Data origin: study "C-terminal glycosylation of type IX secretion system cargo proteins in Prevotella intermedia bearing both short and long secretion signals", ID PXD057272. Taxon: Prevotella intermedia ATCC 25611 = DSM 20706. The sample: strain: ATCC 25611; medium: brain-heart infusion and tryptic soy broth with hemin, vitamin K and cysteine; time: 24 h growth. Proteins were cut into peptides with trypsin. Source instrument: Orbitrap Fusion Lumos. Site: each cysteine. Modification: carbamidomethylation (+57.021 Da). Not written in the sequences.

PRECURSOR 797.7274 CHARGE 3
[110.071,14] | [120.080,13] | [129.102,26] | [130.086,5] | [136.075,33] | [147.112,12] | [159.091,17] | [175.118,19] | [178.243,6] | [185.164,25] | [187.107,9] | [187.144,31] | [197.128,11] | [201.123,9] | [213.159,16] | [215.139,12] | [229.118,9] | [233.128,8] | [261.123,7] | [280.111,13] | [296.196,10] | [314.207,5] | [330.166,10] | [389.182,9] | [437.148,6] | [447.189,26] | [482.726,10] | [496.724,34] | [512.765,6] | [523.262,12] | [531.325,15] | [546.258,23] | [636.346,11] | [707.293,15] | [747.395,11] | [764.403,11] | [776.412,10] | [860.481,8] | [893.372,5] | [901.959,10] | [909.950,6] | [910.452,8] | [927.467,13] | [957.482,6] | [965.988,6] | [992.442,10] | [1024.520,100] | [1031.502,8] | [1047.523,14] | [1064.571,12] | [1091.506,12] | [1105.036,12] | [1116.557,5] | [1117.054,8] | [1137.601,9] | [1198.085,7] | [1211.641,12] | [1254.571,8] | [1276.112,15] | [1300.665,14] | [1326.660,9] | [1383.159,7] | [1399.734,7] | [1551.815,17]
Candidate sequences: {"M(ox)HIGDHWVVYIPYQLGYGAR": "near certain"}
PTMs: oxidation on M1 | Precursor mass error: -1.1 ppm | Cleavages seen: 11 of 19 | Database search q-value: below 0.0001 | Stretches of unproven order: M1-H6, G16-A19
Explained peaks:
[110.071,14] imm. H | [120.080,13] none | [129.102,26] none | [130.086,5] none | [136.075,33] imm. Y | [147.112,12] none | [159.091,17] imm. W | [175.118,19] y_1 | [178.243,6] none | [185.164,25] none | [187.107,9] none | [187.144,31] none | [197.128,11] none | [201.123,9] none | [213.159,16] none | [215.139,12] none | [229.118,9] none | [233.128,8] PY-CO internal | [261.123,7] PY internal | [280.111,13] none | [296.196,10] none | [314.207,5] none | [330.166,10] none | [389.182,9] PYQ internal | [437.148,6] none | [447.189,26] b_7 2+ | [482.726,10] none | [496.724,34] b_8 2+ | [512.765,6] y_9 2+ | [523.262,12] y_5 | [531.325,15] none | [546.258,23] b_9 2+ | [636.346,11] y_6 | [707.293,15] b_6 | [747.395,11] none | [764.403,11] y_7 | [776.412,10] none | [860.481,8] none | [893.372,5] b_7 | [901.959,10] none | [909.950,6] none | [910.452,8] none | [927.467,13] y_8 | [957.482,6] none | [965.988,6] none | [992.442,10] b_8 | [1024.520,100] y_9 | [1031.502,8] none | [1047.523,14] none | [1064.571,12] none | [1091.506,12] b_9 | [1105.036,12] none | [1116.557,5] none | [1117.054,8] none | [1137.601,9] y_10 | [1198.085,7] none | [1211.641,12] none | [1254.571,8] b_10 | [1276.112,15] none | [1300.665,14] y_11 | [1326.660,9] none | [1383.159,7] none | [1399.734,7] y_12 | [1551.815,17] none
Likely interfering peptide: VLTIDVDNLDYQHNPKDFGFITDKIDR (4+), giving 213.16 b_2, 314.21 b_3, 531.33 y_4, 747.40 y_6, 860.48 y_7, 1064.57 y_9, 1211.64 y_10, 1326.66 y_11, 1551.82 y_13